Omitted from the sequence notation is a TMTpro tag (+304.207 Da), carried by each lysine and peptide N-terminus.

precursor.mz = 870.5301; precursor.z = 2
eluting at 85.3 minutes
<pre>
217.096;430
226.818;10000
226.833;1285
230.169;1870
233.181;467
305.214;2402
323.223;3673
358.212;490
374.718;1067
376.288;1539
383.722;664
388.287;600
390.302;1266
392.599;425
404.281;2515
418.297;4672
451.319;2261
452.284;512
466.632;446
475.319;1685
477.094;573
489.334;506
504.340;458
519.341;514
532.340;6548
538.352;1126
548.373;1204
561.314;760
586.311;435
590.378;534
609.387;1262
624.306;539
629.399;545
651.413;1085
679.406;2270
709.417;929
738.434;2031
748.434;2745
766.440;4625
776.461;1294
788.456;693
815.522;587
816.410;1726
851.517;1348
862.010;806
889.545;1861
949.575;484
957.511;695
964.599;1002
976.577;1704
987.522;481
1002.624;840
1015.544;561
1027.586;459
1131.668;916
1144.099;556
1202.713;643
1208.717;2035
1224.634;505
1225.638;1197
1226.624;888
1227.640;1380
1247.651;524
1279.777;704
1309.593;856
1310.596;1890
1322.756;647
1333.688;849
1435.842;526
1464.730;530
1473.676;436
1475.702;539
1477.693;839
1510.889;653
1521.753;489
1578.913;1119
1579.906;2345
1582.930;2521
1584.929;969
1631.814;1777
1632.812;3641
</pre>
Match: LNPFLLEASK (low); else INPFLLEASK (low)
Mass alone cannot separate the I and L versions.
Measured neutral mass: 1739.046 Da
Interpreted peaks (first sequence):
- whole tag, 305.214
- internal PFL, 358.212
- a1, 390.302
- b1, 418.297
- y1, 451.319
- a2, 504.340
- b2, 532.340
- y2, 538.352
- y3, 609.387
- b3, 629.399
- y4, 738.434
- b4, 776.461
- y5, 851.517
- prec-NH3^2+, 862.010
- b5, 889.545
- y6, 964.599
- b6, 1002.624
- b7, 1131.668
- b8, 1202.713
- y8, 1208.717
- y9, 1322.756

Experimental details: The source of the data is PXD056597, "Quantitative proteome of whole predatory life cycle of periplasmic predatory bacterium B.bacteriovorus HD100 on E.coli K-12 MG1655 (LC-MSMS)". Organism(s): Bdellovibrio bacteriovorus HD100. The sample: strain: HD100 and K-12 MG1655; material: cell pellet; genotype: wild type; medium: Ca/HEPES buffer. Proteolysis: trypsin. Acquired on Orbitrap Fusion Lumos.